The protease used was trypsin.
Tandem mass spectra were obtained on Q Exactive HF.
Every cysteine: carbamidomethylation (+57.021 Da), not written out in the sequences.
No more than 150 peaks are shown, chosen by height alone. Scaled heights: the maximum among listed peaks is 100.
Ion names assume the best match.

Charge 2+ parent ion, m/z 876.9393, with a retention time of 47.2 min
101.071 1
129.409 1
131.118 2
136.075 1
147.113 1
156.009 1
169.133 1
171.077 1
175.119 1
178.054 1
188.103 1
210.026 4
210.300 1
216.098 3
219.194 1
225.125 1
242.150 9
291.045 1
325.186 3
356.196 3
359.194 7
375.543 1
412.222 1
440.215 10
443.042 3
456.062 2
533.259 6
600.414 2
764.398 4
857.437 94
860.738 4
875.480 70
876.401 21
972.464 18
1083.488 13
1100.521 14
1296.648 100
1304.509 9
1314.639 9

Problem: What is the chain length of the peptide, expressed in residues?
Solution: 16 residues.

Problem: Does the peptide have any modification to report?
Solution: No, none.

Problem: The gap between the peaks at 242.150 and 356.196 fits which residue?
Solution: Gap of 114.046 observed, consistent with residue mass 114.043 for asparagine (N).

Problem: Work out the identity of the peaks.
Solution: 101.071 (Q immonium), 147.113 (y1), 188.103 (int NT-CO), 216.098 (int NT), 225.125 (b2-NH3), 242.150 (b2), 325.186 (int PVQ), 356.196 (b3), 359.194 (y3), 412.222 (int NTPV), 440.215 (b4-NH3), 533.259 (y5), 764.398 (b7-NH3), 857.437 (y8), 972.464 (y9), 1083.488 (y10-NH3), 1100.521 (y10), 1296.648 (y12)

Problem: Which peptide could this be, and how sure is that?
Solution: LQNTPVQDPNISSPDK (confidence 99%)

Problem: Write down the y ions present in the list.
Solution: y1, y3, y5, y8, y9, y10 and y12.